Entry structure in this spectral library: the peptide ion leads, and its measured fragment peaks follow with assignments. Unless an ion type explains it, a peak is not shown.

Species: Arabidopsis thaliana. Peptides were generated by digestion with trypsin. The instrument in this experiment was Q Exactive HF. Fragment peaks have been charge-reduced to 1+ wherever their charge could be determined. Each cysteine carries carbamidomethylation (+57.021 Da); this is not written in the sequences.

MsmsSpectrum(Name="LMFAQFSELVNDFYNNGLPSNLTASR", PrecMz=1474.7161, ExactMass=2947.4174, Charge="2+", mass=np.array([245.131,262.150,333.188,347.172,392.200,434.236,463.237,478.212,547.323,591.296,738.363,748.396,807.384,828.425,845.447,936.432,954.439,958.532,1015.553,1049.513,1067.522,1129.596,1166.592,1226.607,1243.636,1406.701,1553.770,1668.797,1765.821,1782.845,1881.917,1994.993,2124.030,2211.074,2358.147]), height=np.array([4,7,7,7,6,11,4,2,5,6,6,4,3,4,100,6,7,5,14,3,8,10,5,3,17,15,14,12,4,21,11,11,6,13,6]), ann=["b2","y2","y3","int(FAQ)","b3","y4","b4","int(MFAQ)","y5","b5","b6","y7","b7-H2O","y8-NH3","y8","b8-H2O","b8","y9","y10","b9-H2O","b9","y11","b10","y12-NH3","y12","y13","y14","y15","y16-NH3","y16","y17","y18","y19","y20","y21"])
Probability correct: 0.99

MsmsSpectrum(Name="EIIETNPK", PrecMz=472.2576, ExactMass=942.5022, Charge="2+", mass=np.array([84.081,86.097,102.055,129.102,130.086,147.113,215.139,225.123,226.154,243.134,244.165,338.208,341.181,358.208,459.256,570.286,588.298,683.370,701.383]), height=np.array([4,100,6,9,3,7,84,9,4,29,33,7,4,9,40,14,64,7,75]), ann=["immonium K-NH3","immonium L/I","a1","y1-H2O","y1-NH3","y1","a2","b2-H2O","y2-H2O","b2","y2","b3-H2O","y3-NH3","y3","y4","y5-H2O","y5","y6-H2O","y6"])
Probability correct: 0.99

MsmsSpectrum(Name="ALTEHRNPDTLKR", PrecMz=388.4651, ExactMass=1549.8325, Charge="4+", mass=np.array([110.072,157.134,175.119,185.129,203.102,231.098,303.213,416.297,517.345,729.423,999.568,1119.604,1136.628,1247.655,1265.673,1348.701,1366.718,1461.788,1479.804]), height=np.array([3,33,8,6,9,4,5,3,19,6,10,7,68,10,24,25,100,6,23]), ann=["immonium H","a2","y1","b2","int(TE-CO)","int(TE)","y2","y3","y4","y6","y8","y9-NH3","y9","y10-H2O","y10","y11-H2O","y11","y12-H2O","y12"])
Probability correct: 0.99

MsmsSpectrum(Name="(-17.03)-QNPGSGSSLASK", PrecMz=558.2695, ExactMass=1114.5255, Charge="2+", mass=np.array([84.045,84.081,86.097,129.102,130.086,147.113,155.081,209.055,216.134,226.081,234.145,242.113,295.138,305.123,323.135,363.129,380.156,418.268,467.186,505.295,592.331,649.351,736.383,793.405,872.448,890.457]), height=np.array([1,2,3,6,2,6,7,5,2,3,11,5,3,2,4,3,6,2,1,3,4,18,16,17,30,100]), ann=["a1","immonium K-NH3","immonium L/I","y1-H2O","y1-NH3","y1","int(PG)","b2-NH3","y2-H2O","b2","y2","int(PGS)","a3","b3-H2O","b3","b4-NH3","b4","y4","b5","y5","y6","y7","y8","y9","y10-H2O","y10"])
Probability correct: 0.99

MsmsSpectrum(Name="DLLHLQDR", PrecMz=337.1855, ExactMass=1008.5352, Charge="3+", mass=np.array([86.097,88.040,110.072,175.119,201.123,223.155,229.118,251.150,290.145,364.232,401.178,418.203,531.288,651.320,668.346,764.405,781.430]), height=np.array([52,8,16,15,81,11,4,33,6,5,5,18,50,6,100,7,52]), ann=["immonium L/I","a1","immonium H","y1","a2","int(LH-CO)","b2","int(LH)","y2","int(LLH)","y3-NH3","y3","y4","y5-NH3","y5","y6-NH3","y6"])
Probability correct: 0.99